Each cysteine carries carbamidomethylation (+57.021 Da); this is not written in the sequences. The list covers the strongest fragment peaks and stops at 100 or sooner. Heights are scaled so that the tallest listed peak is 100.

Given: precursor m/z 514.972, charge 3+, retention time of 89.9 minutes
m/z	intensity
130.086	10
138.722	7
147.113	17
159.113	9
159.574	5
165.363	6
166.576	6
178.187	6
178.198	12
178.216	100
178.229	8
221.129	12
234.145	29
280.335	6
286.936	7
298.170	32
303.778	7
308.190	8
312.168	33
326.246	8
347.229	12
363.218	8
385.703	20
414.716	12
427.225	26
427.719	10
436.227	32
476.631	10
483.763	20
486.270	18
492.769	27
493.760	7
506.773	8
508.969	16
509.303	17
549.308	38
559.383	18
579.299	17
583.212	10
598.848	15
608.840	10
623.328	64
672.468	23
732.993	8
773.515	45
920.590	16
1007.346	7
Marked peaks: y1-NH3+ 130.09 | y1+ 147.11 | y2+ 234.15 | b5++ 312.17 | internal ILV 326.25 | y3+ 347.23 | b6++ 385.70 | b7-H2O++ 427.23 | b7-NH3++ 427.72 | b7++ 436.23 | y12+++ 476.63 | b8-H2O++ 483.76 | b4+ 486.27 | b8++ 492.77 | prec-H2O+++ 508.97 | prec-NH3+++ 509.30 | b9++ 549.31 | y5+ 559.38 | b10++ 598.85 | b5+ 623.33 | y6+ 672.47 | y7+ 773.52 | y8+ 920.59
Peptide: DRITHFTILVLSK (almost certain, 99%)
Modifications: none | Monoisotopic mass: 1541.8930 Da | Cleavages seen: 10 of 12 | Source protein: Complement C3 (LOC714514, A0A5F7ZKP5) | Precursor neutral mass: 1541.894 Da | Order taken from the database: R2-T4

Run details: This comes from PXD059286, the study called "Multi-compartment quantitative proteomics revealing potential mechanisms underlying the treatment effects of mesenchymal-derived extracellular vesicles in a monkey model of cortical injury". Organism(s): Macaca mulatta. Recorded for this sample: material: depleted plasma; health: cortical injury of primary motor cortex; time: 14 days after injury (before second infusion). Peptides were produced with trypsin as the protease. Instrument and fragmentation method: Orbitrap Fusion Lumos, HCD.